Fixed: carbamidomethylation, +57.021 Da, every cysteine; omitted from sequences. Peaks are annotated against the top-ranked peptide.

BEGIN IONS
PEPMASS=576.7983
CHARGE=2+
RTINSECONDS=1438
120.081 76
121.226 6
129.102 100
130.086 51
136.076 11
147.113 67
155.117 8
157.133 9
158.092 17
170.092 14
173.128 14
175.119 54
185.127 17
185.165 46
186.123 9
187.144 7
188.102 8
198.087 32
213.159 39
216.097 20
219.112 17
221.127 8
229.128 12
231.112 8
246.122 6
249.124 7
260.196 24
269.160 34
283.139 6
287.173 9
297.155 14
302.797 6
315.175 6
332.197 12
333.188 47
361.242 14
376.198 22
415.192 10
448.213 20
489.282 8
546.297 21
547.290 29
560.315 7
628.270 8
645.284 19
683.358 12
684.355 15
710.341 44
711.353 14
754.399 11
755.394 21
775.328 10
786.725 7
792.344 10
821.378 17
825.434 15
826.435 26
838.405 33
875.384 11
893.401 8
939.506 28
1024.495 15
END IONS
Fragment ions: 120.081: imm F, 129.102: y1-H2O, 130.086: y1-NH3, 147.113: y1, 186.123: b2, 260.196: y2, 283.139: b3-NH3, 361.242: y3, 415.192: b4, 645.284: b6, 775.328: b7-NH3, 792.344: b7, 875.384: b8-H2O, 893.401: b8, 1024.495: y9
Call: KGNDETFTLK (prob. 99%)
Modifications: none
Chemical formula: C50H81N13O18
Error: -0.2 ppm
Intensity explained: 34%
Bonds covered: 7 of 9
Protein match: Exported protein (PMI1297, B4EVY8)
Position in protein: 206-215
Organism: Proteus mirabilis
Residues whose order the peaks leave open: N3-D4, E5-T6

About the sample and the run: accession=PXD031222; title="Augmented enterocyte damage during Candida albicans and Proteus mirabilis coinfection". Organisms in this study: Candida albicans and Proteus mirabilis HI4320. Sample conditions: strain: HI4320; medium: KBM cell culture medium; treatment: none (unconditioned medium); time: 5 h. Protein cleavage by trypsin. MS instrument: Q Exactive HF.